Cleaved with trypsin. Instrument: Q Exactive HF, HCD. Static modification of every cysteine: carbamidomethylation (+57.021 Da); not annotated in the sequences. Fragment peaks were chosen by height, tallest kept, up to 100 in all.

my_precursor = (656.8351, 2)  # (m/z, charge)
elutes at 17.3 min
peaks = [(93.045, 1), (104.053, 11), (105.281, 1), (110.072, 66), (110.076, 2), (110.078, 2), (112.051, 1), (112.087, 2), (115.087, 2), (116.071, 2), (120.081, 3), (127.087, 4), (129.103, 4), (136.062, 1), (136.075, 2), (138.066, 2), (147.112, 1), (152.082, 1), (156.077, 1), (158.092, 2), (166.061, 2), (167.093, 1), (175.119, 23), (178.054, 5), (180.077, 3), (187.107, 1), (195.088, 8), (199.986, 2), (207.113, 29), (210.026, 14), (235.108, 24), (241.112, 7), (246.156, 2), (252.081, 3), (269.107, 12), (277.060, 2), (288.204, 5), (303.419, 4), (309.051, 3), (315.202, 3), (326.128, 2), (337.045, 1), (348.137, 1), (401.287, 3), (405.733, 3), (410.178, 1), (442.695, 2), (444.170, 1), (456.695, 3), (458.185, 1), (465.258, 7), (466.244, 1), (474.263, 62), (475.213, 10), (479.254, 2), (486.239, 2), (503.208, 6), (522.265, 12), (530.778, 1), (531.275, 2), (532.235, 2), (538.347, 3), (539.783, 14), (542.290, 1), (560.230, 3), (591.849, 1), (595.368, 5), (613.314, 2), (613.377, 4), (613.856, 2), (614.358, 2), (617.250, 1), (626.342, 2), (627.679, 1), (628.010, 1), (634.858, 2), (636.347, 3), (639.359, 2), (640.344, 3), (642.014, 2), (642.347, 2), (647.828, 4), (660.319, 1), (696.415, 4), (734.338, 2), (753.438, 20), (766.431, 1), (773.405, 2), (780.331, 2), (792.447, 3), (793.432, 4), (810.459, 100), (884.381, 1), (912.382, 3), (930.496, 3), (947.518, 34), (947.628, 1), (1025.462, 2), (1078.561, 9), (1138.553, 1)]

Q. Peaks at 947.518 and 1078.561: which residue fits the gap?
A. Spacing 131.043 -> methionine (M), residue mass 131.040.

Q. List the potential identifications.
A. SFMHGGTGHLIR (confidence 99%)

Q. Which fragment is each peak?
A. 175.119 y(1) +R, 288.204 y(2) +I, 401.287 y(3) +L, 538.347 y(4) +H, 595.368 y(5) +G, 696.415 y(6) +T, 753.438 y(7) +G, 810.459 y(8) +G, 405.733 y(8)++, 947.518 y(9) +H, 474.263 y(9)++, 1078.561 y(10) +M, 539.783 y(10)++, 613.314 y(11)++ +F, 235.108 b(2) +SF, 503.208 b(4) +MH, 560.230 b(5) +G, 617.250 b(6) +G, 912.382 b(9) +TGH, 456.695 b(9)++, 1025.462 b(10) +L, 1138.553 b(11) +I, 158.092 y(1)-NH3, 792.447 y(8)-H2O, 793.432 y(8)-NH3, 930.496 y(9)-NH3, 465.258 y(9)-H2O++, 530.778 y(10)-H2O++, 531.275 y(10)-NH3++, 348.137 b(3)-H2O, 207.113 a(2), 475.213 a(4), 532.235 a(5), 884.381 a(9), 647.828 precursor-H2O++, 167.093 int(HG-CO), 195.088 int(HG), 241.112 int(MH-CO), 269.107 int(MH), 326.128 int(MHG), 104.053 M immonium, 110.072 H immonium, 112.087 R-NH3 immonium, 120.081 F immonium

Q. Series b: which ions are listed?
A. b2, b4, b5, b6, b9, b10 and b11.

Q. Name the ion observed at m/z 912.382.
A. m/z 912.382 is assigned as b(9), that is, the first 9 residues (SFMHGGTGH), charge 1+.

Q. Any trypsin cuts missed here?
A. Count: 0.